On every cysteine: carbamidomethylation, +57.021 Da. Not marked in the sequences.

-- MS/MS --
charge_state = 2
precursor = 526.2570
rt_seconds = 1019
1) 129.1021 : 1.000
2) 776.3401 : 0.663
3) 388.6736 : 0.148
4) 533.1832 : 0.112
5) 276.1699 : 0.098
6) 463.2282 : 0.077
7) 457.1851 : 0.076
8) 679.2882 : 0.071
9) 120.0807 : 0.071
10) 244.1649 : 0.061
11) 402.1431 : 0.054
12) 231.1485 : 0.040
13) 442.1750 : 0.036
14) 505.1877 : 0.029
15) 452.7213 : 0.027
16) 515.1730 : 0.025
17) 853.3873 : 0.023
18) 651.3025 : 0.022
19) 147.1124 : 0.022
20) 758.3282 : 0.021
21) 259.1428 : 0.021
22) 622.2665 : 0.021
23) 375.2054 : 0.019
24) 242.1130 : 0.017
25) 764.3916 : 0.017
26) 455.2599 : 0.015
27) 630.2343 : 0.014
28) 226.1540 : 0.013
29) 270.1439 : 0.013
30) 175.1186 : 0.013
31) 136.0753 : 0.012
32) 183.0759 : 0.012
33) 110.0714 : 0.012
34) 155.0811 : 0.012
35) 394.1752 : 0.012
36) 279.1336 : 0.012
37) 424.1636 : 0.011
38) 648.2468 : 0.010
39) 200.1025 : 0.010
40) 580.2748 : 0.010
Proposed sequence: FKPGSCMPK
Confidence: almost certain, 99%
Mods: only the fixed ones | Molecular formula: C46H74N12O12S2 | Precursor mass error: +0.4 ppm | Cleavages seen: 8 of 8 | Source protein: Uncharacterized protein LOC116308546 (LOC116308546, A0A6P8JEN2) | Precursor neutral mass: 1050.499 Da | Residues whose order the peaks leave open: none
Assignments:
y1 +K: 147.11
y2 +P: 244.16
y3 +M: 375.21
y5 +SC: 622.27
y6 +G: 679.29
y7 +P: 776.34
y7^2: 388.67
y8^2 +K: 452.72
b2 +FK: 276.17
b5^2 +PGS: 259.14
y1-H2O: 129.10
y2-H2O: 226.15
y7-H2O: 758.33
internal-PG: 155.08
internal-PGS: 242.11
internal-PGSC: 402.14
internal-PGSCM: 533.18
internal-PGSCMP: 630.23
imm(F): 120.08

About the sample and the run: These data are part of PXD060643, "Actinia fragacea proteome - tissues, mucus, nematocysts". This sample is of Actinia fragacea origin. Sample conditions: material: nematocysts; extract: SDT buffer protein extract, trypsin digest. Proteolysis was carried out with trypsin. The spectra were recorded on Q Exactive HF.